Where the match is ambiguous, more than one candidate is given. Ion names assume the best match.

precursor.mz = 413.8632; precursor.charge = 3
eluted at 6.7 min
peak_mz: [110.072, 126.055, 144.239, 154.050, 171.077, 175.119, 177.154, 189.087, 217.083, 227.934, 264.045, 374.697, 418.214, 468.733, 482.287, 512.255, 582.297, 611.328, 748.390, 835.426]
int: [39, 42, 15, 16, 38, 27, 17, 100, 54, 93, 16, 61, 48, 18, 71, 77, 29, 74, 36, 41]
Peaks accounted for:
y1 +R 175.119
y4 +GHI 482.287
y5 +E 611.328
y6 +H 748.390
y6^2 374.697
y7 +S 835.426
y7^2 418.214
y8^2 +T 468.733
y9^2 +S 512.255
b2 +SE 217.083
a2 189.087
imm. H 110.072
Shortlist:
  SESTSHEGHIR: 99%
Modified residues: none; Molecular formula: C49H78N18O20; Precursor mass error: +3.1 ppm; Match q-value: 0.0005; Neutral mass: 1238.568 Da

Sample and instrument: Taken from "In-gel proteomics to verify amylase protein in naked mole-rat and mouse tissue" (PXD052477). Species in the dataset: Mus musculus and Heterocephalus glaber. The sample: extract: in-gel tryptic digest. Protein digestion was performed with trypsin. Recorded with HCD fragmentation (instrument: Orbitrap Exploris 480).